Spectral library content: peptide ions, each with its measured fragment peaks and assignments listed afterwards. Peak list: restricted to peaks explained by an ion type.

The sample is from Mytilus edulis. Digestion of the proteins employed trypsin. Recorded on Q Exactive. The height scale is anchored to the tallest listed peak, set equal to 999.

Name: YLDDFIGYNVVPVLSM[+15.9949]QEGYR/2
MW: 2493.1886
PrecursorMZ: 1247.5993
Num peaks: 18
175.12 85 y(1)
249.16 105 a(2)
277.16 87 b(2)
378.13 92 DDF internal
395.20 115 y(3)
507.21 81 b(4)
626.28 110 a(5)
654.27 87 b(5)
822.37 85 y(7)-64
999.44 83 y(8)
1000.44 88 y(8) isotope
1131.58 999 y(10)-64
1195.57 741 y(10)
1294.64 139 y(11)
1507.77 113 y(13)
1663.84 460 y(15)-64
1664.84 687 y(15)-64 isotope
1727.85 124 y(15)
Estimated confidence: 99%

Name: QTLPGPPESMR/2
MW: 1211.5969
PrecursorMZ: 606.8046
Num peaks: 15
84.04 215 immonium E-18
86.10 766 immonium L/I
101.07 97 a(1)
102.06 134 immonium E
155.08 115 PG internal
175.12 128 y(1)
212.10 204 b(2)-18
230.11 191 b(2)
325.19 123 b(3)-18
358.67 175 y(6)^2
435.71 91 y(8)^2
619.29 149 y(5)
716.34 134 y(6)
773.36 158 y(7)
870.41 999 y(8)
Estimated confidence: 99%

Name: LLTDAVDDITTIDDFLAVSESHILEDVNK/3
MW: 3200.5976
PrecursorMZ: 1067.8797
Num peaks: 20
227.18 414 b(2)
261.15 322 y(2)
288.12 535 TDA internal
330.17 212 LTD internal
344.14 183 DDI internal
387.19 256 TDAV internal
445.19 197 DDIT internal
475.25 203 y(4)
514.29 203 b(5)
604.29 238 y(5)
717.37 414 y(6)
830.45 172 y(7)
967.51 170 y(8)
1054.55 299 y(9)
1123.55 184 y(20)^2
1270.62 999 y(11)
1369.70 414 y(12)
1370.70 486 y(12) isotope
1440.72 719 y(13)
1930.95 240 y(17)
Estimated confidence: 90%

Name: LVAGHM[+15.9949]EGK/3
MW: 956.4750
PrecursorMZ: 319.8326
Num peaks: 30
72.08 508 immonium V
74.06 209 y(1)^2
84.04 76 immonium E-18
84.08 495 immonium K-17
86.10 999 immonium L/I
101.11 33 immonium K
110.07 186 immonium H
129.10 407 y(1)-18
130.09 114 y(1)-17
143.12 88 VA-28 internal
147.11 96 y(1)
171.11 47 VA internal
185.17 282 a(2)
186.12 68 y(2)-18
195.09 65 GH internal
204.13 273 y(2)
213.16 39 b(2)
266.13 102 AGH internal
277.14 141 y(5)-64^2
305.65 130 y(6)-64^2
309.14 143 y(5)^2
337.65 130 y(6)^2
341.17 174 y(7)-64^2
373.17 145 y(7)^2
416.22 100 y(4)-64
480.21 76 y(4)
610.29 85 y(6)-64
674.30 68 y(6)
681.33 70 y(7)-64
745.33 43 y(7)
Estimated confidence: 99%

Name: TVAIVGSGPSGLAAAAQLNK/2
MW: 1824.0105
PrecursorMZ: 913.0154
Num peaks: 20
129.10 210 y(1)-18
147.11 76 y(1)
171.11 76 VA internal
173.13 335 a(2)
201.12 640 b(2)
261.15 69 y(2)
272.16 999 b(3)
357.25 156 a(4)
367.23 70 b(4)-18
385.24 225 b(4)
573.34 177 y(5)
644.37 168 y(6)
715.40 171 y(7)
786.44 194 y(8)
1140.63 273 y(12)
1197.65 202 y(13)
1284.69 180 y(14)
1341.72 581 y(15)
1440.78 253 y(16)
1441.79 299 y(16) isotope
Estimated confidence: 99%

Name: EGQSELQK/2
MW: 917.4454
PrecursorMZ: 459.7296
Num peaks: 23
84.04 986 immonium E-18
84.08 898 immonium K-17
86.10 509 immonium L/I
101.07 763 immonium Q
102.06 378 a(1)
129.10 999 y(1)-18
130.09 566 y(1)-17
147.11 948 y(1)
169.06 639 b(2)-18
186.09 441 GQ internal
199.07 295 SE-18 internal
217.08 231 SE internal
242.15 225 LQ internal
257.16 289 y(2)-18
258.14 634 y(2)-17
275.17 270 y(2)
297.12 569 b(3)-18
330.17 166 SEL internal
388.26 410 y(3)
499.29 143 y(4)-18
517.30 197 y(4)
604.33 738 y(5)
715.36 153 y(6)-17
Estimated confidence: 99%